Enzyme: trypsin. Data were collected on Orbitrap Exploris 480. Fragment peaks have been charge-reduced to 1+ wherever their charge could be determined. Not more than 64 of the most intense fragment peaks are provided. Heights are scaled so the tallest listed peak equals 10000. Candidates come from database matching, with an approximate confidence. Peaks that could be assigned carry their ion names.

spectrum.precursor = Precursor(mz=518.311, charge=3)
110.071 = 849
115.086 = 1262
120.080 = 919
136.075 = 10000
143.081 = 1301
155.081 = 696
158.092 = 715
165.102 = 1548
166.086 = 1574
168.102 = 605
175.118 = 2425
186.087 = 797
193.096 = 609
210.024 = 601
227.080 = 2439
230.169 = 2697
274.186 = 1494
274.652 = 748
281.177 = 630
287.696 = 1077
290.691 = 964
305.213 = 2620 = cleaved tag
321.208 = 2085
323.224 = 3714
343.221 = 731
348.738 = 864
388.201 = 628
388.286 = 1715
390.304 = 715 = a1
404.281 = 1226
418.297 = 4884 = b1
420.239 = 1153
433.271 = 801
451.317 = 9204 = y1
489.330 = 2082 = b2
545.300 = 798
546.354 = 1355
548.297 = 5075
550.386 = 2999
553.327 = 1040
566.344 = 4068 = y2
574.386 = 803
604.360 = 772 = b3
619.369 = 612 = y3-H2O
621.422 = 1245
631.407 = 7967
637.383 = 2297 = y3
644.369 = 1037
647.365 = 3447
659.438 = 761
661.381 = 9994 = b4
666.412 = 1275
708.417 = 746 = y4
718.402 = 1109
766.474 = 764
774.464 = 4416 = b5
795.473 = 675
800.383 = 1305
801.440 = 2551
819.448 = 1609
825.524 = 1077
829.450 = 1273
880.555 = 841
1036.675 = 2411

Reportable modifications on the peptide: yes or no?
Yes, the peptide is modified: a TMTpro tag on the N-terminus and a TMTpro tag on K10.

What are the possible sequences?
(tmtpro)-IADGLAAADK(tmtpro)
Match probability: 99%

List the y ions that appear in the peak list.
y1, y2, y3 and y4.

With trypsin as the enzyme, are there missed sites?
No missed sites.

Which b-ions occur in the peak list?
b1, b2, b3, b4 and b5.

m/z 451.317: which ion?
m/z 451.317 represents y1, namely the last residue (K), charge 1+.